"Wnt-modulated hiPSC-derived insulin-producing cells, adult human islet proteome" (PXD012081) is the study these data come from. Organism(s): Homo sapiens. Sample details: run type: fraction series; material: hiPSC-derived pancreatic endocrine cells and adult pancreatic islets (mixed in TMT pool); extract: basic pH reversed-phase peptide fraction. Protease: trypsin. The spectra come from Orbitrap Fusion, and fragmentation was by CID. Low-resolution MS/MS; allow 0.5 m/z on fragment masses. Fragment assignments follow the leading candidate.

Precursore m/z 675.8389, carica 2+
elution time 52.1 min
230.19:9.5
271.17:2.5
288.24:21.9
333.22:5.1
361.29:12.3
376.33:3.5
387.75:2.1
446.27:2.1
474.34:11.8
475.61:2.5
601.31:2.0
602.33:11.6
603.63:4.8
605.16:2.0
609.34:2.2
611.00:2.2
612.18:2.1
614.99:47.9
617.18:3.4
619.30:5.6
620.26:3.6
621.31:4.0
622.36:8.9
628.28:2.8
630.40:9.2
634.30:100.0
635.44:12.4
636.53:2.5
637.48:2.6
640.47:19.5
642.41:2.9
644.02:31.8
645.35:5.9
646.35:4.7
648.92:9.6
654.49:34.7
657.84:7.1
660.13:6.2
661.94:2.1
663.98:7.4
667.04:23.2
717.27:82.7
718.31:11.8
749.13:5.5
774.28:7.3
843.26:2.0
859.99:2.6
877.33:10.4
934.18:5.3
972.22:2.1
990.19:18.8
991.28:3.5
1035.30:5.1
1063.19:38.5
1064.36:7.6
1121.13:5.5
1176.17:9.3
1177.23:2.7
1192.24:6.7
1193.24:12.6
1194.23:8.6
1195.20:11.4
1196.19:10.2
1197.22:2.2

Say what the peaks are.
y(5): 634.30
b(4): 717.27
b(7): 1063.19
prec-H2O^2: 667.04
y(2): 288.24
y(8): 990.19
y(5) iso1: 635.44
b(1): 361.29
b(2): 474.34
b(4) iso1: 718.31
b(3): 602.33
y(7): 877.33
b(7) iso1: 1064.36
b(5): 774.28
a(1): 333.22
y(8) iso1: 991.28
y(5)-NH3: 617.18
y(2)-NH3: 271.17
a(2): 446.27

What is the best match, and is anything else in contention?
[TMT6plex]-MLQDGC[Carbamidomethyl]ELR
Conf.: 0.99

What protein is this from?
3'-5' exoribonuclease 1 (ERI1, Q8IV48), residues 309 to 317.

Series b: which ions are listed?
b1, b2, b3, b4, b5 and b7.